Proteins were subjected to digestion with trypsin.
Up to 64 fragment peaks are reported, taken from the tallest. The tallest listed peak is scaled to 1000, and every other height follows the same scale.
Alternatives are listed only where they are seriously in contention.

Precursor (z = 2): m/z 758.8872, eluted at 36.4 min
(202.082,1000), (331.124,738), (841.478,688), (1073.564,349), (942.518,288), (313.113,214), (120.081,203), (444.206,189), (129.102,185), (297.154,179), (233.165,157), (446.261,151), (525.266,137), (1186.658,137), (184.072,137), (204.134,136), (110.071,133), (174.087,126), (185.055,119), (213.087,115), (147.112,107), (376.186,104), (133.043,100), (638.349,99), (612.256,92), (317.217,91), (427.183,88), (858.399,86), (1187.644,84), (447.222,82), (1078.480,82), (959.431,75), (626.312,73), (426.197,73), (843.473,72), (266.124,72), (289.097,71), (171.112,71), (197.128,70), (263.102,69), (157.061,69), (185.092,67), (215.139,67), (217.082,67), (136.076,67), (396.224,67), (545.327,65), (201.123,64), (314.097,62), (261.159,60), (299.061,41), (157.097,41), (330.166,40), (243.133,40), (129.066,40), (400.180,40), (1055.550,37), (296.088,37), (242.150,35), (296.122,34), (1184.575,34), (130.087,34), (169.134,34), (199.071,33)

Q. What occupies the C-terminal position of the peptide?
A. Lysine, K.

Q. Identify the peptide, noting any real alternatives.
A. NSEIMTPAQVELGK (prob. 0.99)

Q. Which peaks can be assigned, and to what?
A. 129.102 = y1-H2O, 130.087 = y1-NH3, 147.112 = y1, 171.112 = int(LG), 174.087 = a2, 184.072 = b2-H2O, 185.055 = b2-NH3, 199.071 = int(SE-H2O), 202.082 = b2, 204.134 = y2, 215.139 = int(EI-CO), 217.082 = int(SE), 243.133 = int(EI), 297.154 = int(PAQ), 313.113 = b3-H2O, 314.097 = b3-NH3, 317.217 = y3, 330.166 = int(SEI), 331.124 = b3, 396.224 = int(PAQV), 426.197 = b4-H2O, 427.183 = b4-NH3, 444.206 = b4, 446.261 = y4, 525.266 = int(PAQVE), 545.327 = y5, 638.349 = int(PAQVEL), 841.478 = y8, 942.518 = y9, 1055.550 = y10-H2O, 1073.564 = y10, 1186.658 = y11

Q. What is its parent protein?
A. Cytochrome-c peroxidase (HG562_07255, A0AAE7P742, Helicobacter pylori), residues 59 to 72; it is shared, with other genes numbering 6.

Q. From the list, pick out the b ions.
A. b2, b3 and b4.